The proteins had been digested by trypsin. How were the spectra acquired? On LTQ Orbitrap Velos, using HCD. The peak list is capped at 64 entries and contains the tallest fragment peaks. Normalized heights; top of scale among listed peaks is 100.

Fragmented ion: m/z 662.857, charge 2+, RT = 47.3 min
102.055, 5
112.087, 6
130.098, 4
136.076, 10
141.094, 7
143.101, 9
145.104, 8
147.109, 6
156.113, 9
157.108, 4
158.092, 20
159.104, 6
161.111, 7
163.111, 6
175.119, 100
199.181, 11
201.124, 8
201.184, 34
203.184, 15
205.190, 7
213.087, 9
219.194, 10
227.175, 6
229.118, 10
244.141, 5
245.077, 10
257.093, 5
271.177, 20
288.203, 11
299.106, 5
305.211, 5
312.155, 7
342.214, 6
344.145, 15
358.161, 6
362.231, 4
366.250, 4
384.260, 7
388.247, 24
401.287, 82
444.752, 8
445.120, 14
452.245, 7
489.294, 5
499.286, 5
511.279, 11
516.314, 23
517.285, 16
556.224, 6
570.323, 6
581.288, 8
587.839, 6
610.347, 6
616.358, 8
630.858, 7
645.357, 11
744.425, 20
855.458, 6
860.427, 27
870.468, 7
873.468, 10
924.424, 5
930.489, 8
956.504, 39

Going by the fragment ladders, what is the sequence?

Neutral precursor mass: 1323.699 Da, from m/z 662.857 at charge 2+.

y series, read from the C-terminus, beginning at water plus a proton (19.018):
y1 175.119: +156.101 = R
y2 288.203: +113.084 = L/I
y3 401.287: +113.084 = L/I
y4 516.314: +115.027 = D
y5 645.357: +129.043 = E
y6 744.425: +99.068 = V
y7 873.468: +129.043 = E
Mass difference, last y ion to MH+: 451.24 = M(+15.99) with the terminal +304.21

Here is the b series, read from the N-terminus and starting from a proton (1.007):
b1 452.245: +451.238 = M(+15.99) with the terminal +304.21
b2 581.288: +129.043 = E
b 924.424: +343.136 = residues not identified by this step
How far from the last b ion to MH+ minus water? 382.27 = residues not identified by this step

This spectrum was matched to [iTRAQ8plex]-M[Oxidation]EVEDLLR, which has a computed mass of 1323.701 Da. Telling L from I takes more than these masses.

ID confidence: 99%
Labelled peaks: y(1) = 175.119; y(2) = 288.203; y(3) = 401.287; y(4) = 516.314; y(5) = 645.357; y(6) = 744.425; y(7) = 873.468; b(1) = 452.245; b(2) = 581.288; b(5) = 924.424; y(1)-H2O = 157.108; y(1)-NH3 = 158.092; y(2)-NH3 = 271.177; y(3)-NH3 = 384.260; y(4)-NH3 = 499.286; y(7)-H2O = 855.458; b(2)-CH4SO = 517.285; b(3)-CH4SO = 616.358; b(5)-CH4SO = 860.427; precursor-CH4SO^2+ = 630.858; internal-LL-CO = 199.181; internal-EV-CO = 201.124; internal-LL = 227.175; internal-EV = 229.118; internal-ED = 245.077; internal-VED = 344.145; internal-EVE = 358.161; imm E = 102.055; imm R-NH3 = 112.087; intact tag = 305.211